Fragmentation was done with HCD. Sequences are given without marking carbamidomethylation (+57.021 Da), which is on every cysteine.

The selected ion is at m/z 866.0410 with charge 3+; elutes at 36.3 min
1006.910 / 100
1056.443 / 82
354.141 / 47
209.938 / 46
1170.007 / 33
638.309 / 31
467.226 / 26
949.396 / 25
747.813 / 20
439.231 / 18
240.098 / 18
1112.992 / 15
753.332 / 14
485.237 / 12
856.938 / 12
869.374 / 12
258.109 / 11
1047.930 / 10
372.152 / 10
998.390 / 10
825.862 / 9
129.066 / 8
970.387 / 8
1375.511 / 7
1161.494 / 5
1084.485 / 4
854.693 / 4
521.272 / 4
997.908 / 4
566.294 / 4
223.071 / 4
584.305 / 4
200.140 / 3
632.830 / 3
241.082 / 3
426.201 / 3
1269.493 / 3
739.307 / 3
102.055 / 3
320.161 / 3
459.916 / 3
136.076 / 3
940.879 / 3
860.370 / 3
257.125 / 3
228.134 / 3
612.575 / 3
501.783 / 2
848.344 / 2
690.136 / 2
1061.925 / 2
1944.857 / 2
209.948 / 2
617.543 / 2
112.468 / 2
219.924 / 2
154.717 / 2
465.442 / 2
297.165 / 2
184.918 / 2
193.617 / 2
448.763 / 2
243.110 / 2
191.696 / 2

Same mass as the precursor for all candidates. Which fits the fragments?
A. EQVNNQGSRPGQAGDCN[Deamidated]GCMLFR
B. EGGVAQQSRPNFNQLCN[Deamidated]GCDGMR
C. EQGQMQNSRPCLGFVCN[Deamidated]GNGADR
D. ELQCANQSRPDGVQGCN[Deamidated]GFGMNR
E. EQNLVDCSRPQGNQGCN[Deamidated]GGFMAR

E.

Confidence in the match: firm
Assignments: 638.309 (y6) | 753.332 (y7) | 970.387 (y9) | 1269.493 (y12) | 747.813 (y14^2) | 825.862 (y15^2) | 869.374 (y16^2) | 949.396 (y17^2) | 1006.910 (y18^2) | 1056.443 (y19^2) | 1112.992 (y20^2) | 1170.007 (y21^2) | 258.109 (b2) | 372.152 (b3) | 485.237 (b4) | 584.305 (b5) | 739.307 (y14-NH3^2) | 940.879 (y17-NH3^2) | 997.908 (y18-H2O^2) | 998.390 (y18-NH3^2) | 1047.930 (y19-NH3^2) | 1161.494 (y21-NH3^2) | 240.098 (b2-H2O) | 241.082 (b2-NH3) | 354.141 (b3-H2O) | 467.226 (b4-H2O) | 566.294 (b5-H2O) | 1084.485 (b9-H2O) | 102.055 (a1) | 860.370 (prec-NH3^3) | 200.140 (internal NL-CO) | 228.134 (internal NL) | 243.110 (internal QN)